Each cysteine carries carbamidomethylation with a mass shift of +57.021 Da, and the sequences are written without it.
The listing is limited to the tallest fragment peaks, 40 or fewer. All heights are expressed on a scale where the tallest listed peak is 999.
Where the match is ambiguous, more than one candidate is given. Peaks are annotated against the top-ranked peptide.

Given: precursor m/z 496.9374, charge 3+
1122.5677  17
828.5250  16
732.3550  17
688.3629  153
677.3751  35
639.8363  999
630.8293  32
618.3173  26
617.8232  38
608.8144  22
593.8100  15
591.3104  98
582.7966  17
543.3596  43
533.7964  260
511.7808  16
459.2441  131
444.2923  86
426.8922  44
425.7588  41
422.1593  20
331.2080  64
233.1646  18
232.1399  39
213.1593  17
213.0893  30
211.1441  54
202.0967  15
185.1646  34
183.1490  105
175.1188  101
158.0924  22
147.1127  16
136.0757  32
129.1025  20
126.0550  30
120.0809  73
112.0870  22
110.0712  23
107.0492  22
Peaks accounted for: 112.0870 Imm-R-NH3, 158.0924 y1-NH3, 175.1188 y1, 183.1490 a2, 185.1646 internal LV-CO, 211.1441 b2, 213.1593 internal LV, 232.1399 y2, 331.2080 y3, 426.8922 y12^3, 444.2923 y4, 459.2441 y13^3, 533.7964 y10^2, 543.3596 y5, 582.7966 y11-NH3^2, 591.3104 y11^2, 630.8293 y12-H2O^2, 639.8363 y12^2, 688.3629 y13^2, 828.5250 y8
Suggested sequence: IPPDSEATLVLVGR with a sodium ion in place of a proton (+21.982 Da) (unlocalised) (fairly high)
Neutral mass: 1487.790 Da

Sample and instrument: Proteolysis was carried out with trypsin. Mass spectrometer: Q Exactive HF. Fragmentation method: HCD.